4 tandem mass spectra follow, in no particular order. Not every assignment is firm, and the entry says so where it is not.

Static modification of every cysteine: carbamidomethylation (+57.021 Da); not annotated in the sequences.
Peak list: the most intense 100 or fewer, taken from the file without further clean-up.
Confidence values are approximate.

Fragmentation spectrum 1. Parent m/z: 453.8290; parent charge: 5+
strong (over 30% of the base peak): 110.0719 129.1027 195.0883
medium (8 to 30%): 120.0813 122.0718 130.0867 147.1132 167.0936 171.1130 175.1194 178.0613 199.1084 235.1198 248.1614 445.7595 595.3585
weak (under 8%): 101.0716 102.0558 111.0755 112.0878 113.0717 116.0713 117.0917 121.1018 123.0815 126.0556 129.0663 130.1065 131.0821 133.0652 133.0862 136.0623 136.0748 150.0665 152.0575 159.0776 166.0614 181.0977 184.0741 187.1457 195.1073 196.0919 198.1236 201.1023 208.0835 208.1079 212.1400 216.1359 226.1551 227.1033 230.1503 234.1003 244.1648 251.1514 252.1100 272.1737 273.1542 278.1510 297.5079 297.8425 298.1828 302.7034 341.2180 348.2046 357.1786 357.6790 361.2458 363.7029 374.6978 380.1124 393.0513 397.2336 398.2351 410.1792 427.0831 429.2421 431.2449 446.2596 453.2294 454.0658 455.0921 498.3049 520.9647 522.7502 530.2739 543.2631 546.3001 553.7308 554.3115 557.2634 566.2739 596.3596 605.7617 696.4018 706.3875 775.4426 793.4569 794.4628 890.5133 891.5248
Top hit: no reliable match

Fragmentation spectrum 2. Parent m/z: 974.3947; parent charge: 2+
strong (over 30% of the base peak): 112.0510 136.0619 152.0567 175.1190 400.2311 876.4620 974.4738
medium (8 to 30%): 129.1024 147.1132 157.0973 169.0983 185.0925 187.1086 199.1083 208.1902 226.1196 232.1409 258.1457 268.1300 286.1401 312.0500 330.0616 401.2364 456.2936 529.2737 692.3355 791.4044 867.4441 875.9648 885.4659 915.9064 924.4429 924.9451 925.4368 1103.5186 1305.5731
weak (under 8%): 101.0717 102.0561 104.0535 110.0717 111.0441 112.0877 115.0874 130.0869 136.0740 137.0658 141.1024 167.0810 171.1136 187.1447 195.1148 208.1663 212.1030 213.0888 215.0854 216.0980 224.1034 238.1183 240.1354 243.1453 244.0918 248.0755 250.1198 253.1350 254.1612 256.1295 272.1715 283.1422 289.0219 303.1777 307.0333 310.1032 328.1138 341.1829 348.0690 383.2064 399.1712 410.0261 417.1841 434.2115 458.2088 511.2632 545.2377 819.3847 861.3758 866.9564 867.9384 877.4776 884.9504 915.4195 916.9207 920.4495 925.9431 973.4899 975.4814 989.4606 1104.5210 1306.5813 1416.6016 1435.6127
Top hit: SPTMQSDNS[Phospho]EVYEPAGR
Certainty: strong
Close rivals: SPTMQS[Phospho]DNSEVYEPAGR [very weak]
These differ only in where the modification sits.
Modifications: phosphorylation on S9; Mass error: +1.6 ppm
Peak identities for the first candidate: 175.12 [y1], 232.14 [y2], 303.18 [y3], 400.23 [y4], 529.27 [y5], 692.34 [y6], 791.40 [y7], 920.45 [y8], 185.09 [b2], 286.14 [b3], 417.18 [b4], 545.24 [b5], 383.21 [y4-NH3], 511.26 [y5-H2O], 1103.52 [y10-H3PO4], 1305.57 [y12-H3PO4], 167.08 [b2-H2O], 268.13 [b3-H2O], 399.17 [b4-H2O], 157.10 [a2], 258.15 [a3], 226.12 [int(PAG)], 458.21 [int(PTMQ)], 101.07 [imm(Q)], 102.06 [imm(E)], 104.05 [imm(M)], 112.09 [imm(R-NH3)], 136.07 [imm(Y)], 401.24 [y4 M+1], 1104.52 [y10-H3PO4 M+1], 1306.58 [y12-H3PO4 M+1]

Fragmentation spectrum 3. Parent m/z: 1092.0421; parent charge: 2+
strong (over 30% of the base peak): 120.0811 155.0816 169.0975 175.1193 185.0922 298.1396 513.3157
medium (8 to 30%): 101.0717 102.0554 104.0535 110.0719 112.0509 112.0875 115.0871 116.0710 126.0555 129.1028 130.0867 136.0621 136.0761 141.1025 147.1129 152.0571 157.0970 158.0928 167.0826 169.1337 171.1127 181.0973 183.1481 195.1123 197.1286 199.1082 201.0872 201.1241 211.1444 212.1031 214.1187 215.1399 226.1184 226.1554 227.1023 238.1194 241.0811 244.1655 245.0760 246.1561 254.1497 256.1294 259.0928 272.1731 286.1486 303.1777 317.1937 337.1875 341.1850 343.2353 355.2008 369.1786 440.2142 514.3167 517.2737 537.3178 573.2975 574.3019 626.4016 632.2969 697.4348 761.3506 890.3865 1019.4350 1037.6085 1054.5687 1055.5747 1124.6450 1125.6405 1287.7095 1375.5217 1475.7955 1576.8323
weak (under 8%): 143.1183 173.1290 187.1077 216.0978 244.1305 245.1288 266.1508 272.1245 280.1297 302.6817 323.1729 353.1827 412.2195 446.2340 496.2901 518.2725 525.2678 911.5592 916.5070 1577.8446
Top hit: SPAPGVTSTYSGS[Phospho]TIALPIQR
Certainty: strong
Close rivals: SPAPGVTSTYS[Phospho]GSTIALPIQR [very weak]
These differ only in where the modification sits.
Modifications: phosphorylation on S13; Mass error: +1.2 ppm
Peak identities for the first candidate: 175.12 [y1], 303.18 [y2], 513.32 [y4], 626.40 [y5], 697.43 [y6], 911.56 [y8], 185.09 [b2], 256.13 [b3], 353.18 [b4], 158.09 [y1-NH3], 286.15 [y2-NH3], 496.29 [y4-NH3], 1037.61 [y10-H3PO4], 1124.65 [y11-H3PO4], 1287.71 [y12-H3PO4], 1475.80 [y14-H3PO4], 1576.83 [y15-H3PO4], 167.08 [b2-H2O], 238.12 [b3-H2O], 157.10 [a2], 226.12 [int(APG)], 254.15 [int(PGV)], 266.15 [int(PAP)], 323.17 [int(PAPG)], 355.20 [int(PGVT)], 101.07 [imm(Q)], 112.09 [imm(R-NH3)], 136.08 [imm(Y)], 514.32 [y4 M+1], 1125.64 [y11-H3PO4 M+1], 1577.84 [y15-H3PO4 M+1]

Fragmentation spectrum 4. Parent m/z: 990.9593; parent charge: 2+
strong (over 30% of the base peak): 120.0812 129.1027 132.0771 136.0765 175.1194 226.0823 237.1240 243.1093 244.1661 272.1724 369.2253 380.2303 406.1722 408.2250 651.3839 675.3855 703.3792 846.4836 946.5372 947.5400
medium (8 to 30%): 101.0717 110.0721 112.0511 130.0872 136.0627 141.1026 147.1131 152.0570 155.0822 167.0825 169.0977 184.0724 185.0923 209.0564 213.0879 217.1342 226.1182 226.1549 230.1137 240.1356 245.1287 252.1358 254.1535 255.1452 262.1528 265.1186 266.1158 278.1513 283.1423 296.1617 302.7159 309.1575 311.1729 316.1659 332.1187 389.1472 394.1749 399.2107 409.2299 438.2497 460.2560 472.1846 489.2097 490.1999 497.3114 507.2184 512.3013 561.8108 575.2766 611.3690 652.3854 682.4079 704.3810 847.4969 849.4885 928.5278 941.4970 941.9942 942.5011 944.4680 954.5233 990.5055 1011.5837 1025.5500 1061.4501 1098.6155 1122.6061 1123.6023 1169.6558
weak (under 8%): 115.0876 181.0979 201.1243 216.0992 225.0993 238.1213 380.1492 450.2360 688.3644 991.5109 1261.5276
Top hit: NQYTFDS[Phospho]VPPTPGPGVPK
Certainty: very strong
Close rivals: -
Modifications: phosphorylation on S7; Mass error: +0.5 ppm
Peak identities: 147.11 [y1], 244.17 [y2], 497.31 [y5], 651.38 [y7], 849.49 [y9], 946.54 [y10], 243.11 [b2], 406.17 [b3], 507.22 [b4], 129.10 [y1-H2O], 130.09 [y1-NH3], 226.15 [y2-H2O], 928.53 [y10-H2O], 225.10 [b2-H2O], 226.08 [b2-NH3], 389.15 [b3-NH3], 489.21 [b4-H2O], 252.14 [int(PGP)], 254.15 [int(PGV)], 278.15 [int(PPT-H2O)], 296.16 [int(PPT)], 309.16 [int(PGPG)], 311.17 [int(GPGV)], 408.23 [int(PGPGV)], 450.24 [int(PPTPG)], 101.07 [imm(Q)], 120.08 [imm(F)], 136.08 [imm(Y)], 409.23 [int(PGPGV) M+1], 652.39 [y7 M+1], 947.54 [y10 M+1]

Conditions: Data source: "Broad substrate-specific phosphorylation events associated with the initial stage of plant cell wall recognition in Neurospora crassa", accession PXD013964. The sample was sourced from Neurospora crassa. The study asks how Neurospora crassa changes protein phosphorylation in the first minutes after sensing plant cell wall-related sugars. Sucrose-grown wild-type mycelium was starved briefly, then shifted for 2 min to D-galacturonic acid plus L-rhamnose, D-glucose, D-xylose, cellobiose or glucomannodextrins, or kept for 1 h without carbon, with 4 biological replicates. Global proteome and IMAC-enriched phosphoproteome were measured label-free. Acquired on Q Exactive.